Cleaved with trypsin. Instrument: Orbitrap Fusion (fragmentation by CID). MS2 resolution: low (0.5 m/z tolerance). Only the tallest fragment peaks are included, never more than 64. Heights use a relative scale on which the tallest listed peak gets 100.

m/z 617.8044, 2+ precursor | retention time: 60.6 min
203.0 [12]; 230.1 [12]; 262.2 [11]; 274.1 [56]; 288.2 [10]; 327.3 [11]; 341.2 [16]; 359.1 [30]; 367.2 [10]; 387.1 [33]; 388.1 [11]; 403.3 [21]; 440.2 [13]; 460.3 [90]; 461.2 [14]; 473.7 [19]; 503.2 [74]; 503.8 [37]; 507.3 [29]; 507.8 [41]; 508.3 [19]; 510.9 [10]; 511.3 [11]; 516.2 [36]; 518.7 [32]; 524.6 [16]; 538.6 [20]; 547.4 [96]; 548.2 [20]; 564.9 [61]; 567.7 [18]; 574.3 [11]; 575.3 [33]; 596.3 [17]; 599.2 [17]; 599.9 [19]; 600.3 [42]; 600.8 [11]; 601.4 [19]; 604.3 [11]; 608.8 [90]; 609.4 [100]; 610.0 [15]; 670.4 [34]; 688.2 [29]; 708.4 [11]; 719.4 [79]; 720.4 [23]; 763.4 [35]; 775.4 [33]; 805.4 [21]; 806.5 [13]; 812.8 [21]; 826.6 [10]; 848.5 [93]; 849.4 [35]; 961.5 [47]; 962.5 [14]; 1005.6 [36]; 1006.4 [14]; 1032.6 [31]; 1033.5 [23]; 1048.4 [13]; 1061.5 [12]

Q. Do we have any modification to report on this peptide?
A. No reportable modification.

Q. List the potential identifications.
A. MAALETASGLDR 99%

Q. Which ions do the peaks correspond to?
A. 203.0: b2, 274.1: b3, 387.1: b4, 388.1: b4 M+1, 403.3: y3, 460.3: y4, 461.2: y4 M+1, 516.2: b5, 547.4: y5, 548.2: y5 M+1, 599.2: b6-H2O, 608.8: parent-H2O^2+, 688.2: b7, 719.4: y7, 720.4: y7 M+1, 775.4: b8, 848.5: y8, 849.4: y8 M+1, 961.5: y9, 962.5: y9 M+1, 1032.6: y10, 1033.5: y10 M+1

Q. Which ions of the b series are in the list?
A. b2, b3, b4, b5, b7 and b8.